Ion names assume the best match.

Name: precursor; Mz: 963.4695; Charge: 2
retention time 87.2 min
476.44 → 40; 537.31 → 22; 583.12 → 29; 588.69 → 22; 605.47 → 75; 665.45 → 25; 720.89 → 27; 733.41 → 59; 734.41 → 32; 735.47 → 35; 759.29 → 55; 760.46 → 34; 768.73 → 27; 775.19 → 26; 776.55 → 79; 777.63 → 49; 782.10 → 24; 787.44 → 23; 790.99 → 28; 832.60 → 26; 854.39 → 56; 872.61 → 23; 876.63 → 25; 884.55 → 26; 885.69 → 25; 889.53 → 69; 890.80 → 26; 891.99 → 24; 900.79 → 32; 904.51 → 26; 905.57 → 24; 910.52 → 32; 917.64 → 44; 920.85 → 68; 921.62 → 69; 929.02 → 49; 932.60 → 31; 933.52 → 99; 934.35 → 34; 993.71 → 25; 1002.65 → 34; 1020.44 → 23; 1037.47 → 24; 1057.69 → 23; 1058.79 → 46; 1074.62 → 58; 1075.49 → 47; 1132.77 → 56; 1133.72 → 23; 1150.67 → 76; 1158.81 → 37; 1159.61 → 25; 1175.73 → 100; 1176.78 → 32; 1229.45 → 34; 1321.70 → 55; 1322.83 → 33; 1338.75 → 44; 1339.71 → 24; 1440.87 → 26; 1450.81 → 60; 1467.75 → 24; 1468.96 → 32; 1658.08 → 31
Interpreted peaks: 476.44 = y4+; 605.47 = y5+; 776.55 = y6+; 889.53 = y7+; 1074.62 = y9+; 1175.73 = y10+; 588.69 = y10++; 1338.75 = y11+; 1467.75 = y12+; 1037.47 = b9+; 1150.67 = b10+; 1321.70 = b11+; 1450.81 = b12+; 890.80 = b15++; 872.61 = y7-NH3+; 1057.69 = y9-NH3+; 733.41 = b6-H2O+; 1020.44 = b9-NH3+; 734.41 = b6-H2O+ isotope; 777.63 = y6+ isotope; 1075.49 = y9+ isotope; 1176.78 = y10+ isotope; 1322.83 = b11+ isotope; 1339.71 = y11+ isotope
Peptide: ISEEEYTNAIK[Carbamyl]EEISK
Match confidence: 0.90
Mods: carbamylation on K11
Formula: C82H132N20O33
Theoretical neutral mass: 1924.9266 Da
Bond coverage: 9 of 15

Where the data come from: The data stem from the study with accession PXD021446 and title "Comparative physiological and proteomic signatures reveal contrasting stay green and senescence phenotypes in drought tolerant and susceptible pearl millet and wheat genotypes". The study's record names Triticum aestivum and [Pennisetum] glaucum subsp. monodii. Comparative physiological and proteomic study of drought stress responses in drought-tolerant and susceptible genotypes of pearl millet (843-22B, ICTP8203) and wheat (White Fife, TRI 5630). Roots, leaves and seeds were collected from well-watered control and drought-stressed plants with four biological replicates per condition to define stay-green and senescence proteome signatures. Conditions of this sample: extract: total protein, SDS-PAGE pre-fractionated, in-gel tryptic digest. Protease for the digest: trypsin. The measurements used LTQ Orbitrap Elite as the mass spectrometer and CID for fragmentation. Fragment tolerance: 0.5 m/z.